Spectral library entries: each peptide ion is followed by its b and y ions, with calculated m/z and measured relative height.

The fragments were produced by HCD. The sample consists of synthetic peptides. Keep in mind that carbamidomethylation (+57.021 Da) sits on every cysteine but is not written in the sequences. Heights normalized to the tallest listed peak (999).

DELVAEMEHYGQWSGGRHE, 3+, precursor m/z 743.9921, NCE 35
148.060 62 y1
245.077 999 b2
285.119 56 y2
358.161 344 b3
457.229 29 b4
498.242 25 y4
555.263 104 y5
642.295 179 y6
657.292 163 y11^2+
721.813 24 y12^2+
787.334 100 y13^2+
828.375 135 y7
851.855 67 y14^2+
887.374 303 y15^2+
936.908 145 y16^2+
956.433 31 y8
993.450 53 y17^2+
1013.455 240 y9
1176.518 162 y10
1313.577 24 y11

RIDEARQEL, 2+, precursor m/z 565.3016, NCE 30
132.102 136 y1
261.145 39 y2
270.192 97 b2
371.204 460 b6^2+
385.219 999 b3
389.203 55 y3
435.233 206 b7^2+
499.754 743 b8^2+
514.262 592 b4
545.304 29 y4
585.299 215 b5
616.341 630 y5
741.400 92 b6
745.384 871 y6
860.411 323 y7
973.495 261 y8

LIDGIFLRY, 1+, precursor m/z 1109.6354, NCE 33
227.175 14 b2
338.182 21 y2
342.202 10 b3
399.224 115 b4
451.266 21 y3
512.308 43 b5
598.335 18 y4
659.376 50 b6
711.419 8 y5
768.440 999 y6
772.460 11 b7
883.467 20 y7
928.561 83 b8
996.551 6 y8